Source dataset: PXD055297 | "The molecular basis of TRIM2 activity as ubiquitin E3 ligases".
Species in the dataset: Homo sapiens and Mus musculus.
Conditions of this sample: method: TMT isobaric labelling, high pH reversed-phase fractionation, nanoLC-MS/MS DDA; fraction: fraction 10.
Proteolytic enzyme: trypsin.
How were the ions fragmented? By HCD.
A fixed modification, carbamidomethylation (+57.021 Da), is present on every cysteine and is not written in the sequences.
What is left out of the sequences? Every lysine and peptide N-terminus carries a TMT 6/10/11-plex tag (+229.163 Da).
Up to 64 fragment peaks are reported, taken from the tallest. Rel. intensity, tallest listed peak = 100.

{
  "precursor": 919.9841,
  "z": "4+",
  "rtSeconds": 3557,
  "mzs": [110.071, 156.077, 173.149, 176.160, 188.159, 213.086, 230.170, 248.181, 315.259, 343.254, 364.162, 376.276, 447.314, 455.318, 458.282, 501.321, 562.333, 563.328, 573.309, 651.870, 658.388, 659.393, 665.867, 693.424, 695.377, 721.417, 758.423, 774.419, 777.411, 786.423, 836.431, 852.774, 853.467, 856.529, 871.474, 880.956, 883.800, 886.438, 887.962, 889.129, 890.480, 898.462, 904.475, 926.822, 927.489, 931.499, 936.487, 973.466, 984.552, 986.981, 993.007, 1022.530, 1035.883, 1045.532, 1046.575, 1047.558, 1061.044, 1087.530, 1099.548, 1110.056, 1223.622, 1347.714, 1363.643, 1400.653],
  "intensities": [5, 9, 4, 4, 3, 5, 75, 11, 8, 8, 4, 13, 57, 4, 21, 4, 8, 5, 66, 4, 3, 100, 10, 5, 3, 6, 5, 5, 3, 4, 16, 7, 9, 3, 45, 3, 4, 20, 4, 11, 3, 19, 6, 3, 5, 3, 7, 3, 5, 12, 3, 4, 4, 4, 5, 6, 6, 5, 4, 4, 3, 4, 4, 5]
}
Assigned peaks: 376.276 (y_1) | 447.314 (y_2) | 659.393 (y_4) | 774.419 (y_5) | 871.474 (y_6) | 984.552 (y_7) | 1347.714 (y_10) | 343.254 (b_1) | 458.282 (b_2) | 573.309 (b_3) | 886.438 (b_6) | 973.466 (b_7) | 665.867 (b_8^2) | 836.431 (b_11^2) | 986.981 (b_13^2) | 777.411 (b_14^3) | 852.774 (b_16^3) | 898.462 (b_17^3) | 853.467 (y_6-H2O) | 315.259 (a_1) | 213.086 (internal DP) | 364.162 (internal PEH) | 455.318 (internal KP) | 721.417 (internal KPEH) | 758.423 (internal PTDSK) | 110.071 (imm H) | 230.170 (tag ion)
First choice: IDDPTDSKPEDWDKPEHIPDPDAK
Assignment confidence: 0.99
Alternatives: none
Mods: only the fixed ones; Elemental formula: C152[13C]16H258N34[15N]4O53; Error: -0.2 ppm; Explained intensity: 75%; Bond coverage: 16 of 23; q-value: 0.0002; Order not shown by the fragments: P4-D6, P9-D11, W12-D13, P15-E16, P21-D22